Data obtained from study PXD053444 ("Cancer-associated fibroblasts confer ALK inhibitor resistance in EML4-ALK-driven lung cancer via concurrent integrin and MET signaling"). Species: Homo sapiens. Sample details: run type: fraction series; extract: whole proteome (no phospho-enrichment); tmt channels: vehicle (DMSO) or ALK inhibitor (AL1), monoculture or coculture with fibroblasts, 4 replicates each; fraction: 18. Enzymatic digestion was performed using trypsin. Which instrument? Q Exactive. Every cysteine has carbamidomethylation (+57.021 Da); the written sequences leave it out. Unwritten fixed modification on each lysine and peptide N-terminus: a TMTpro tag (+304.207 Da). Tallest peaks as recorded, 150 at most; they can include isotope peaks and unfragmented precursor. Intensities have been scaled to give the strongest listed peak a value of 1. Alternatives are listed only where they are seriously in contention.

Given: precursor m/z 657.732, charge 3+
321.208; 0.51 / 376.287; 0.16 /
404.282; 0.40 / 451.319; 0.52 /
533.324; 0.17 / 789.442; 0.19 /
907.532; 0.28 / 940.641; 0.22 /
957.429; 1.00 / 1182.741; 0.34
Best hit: VEGAQNQGKK
Conf.: 0.99
Chemical formula: C67[13C]21H150N18[15N]6O25 | Monoisotopic mass: 1970.1731 Da | Bonds covered: 5 of 9 | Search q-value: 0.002 | Protein match: Ribosome-binding protein 1 (RRBP1, Q9P2E9) | Precursor neutral mass: 1970.174 Da
Fragment matches:
a1+: 376.287
b1+: 404.282
y1+: 451.319
b2+: 533.324
b5+: 789.442
y3+: 940.641
y5+: 1182.741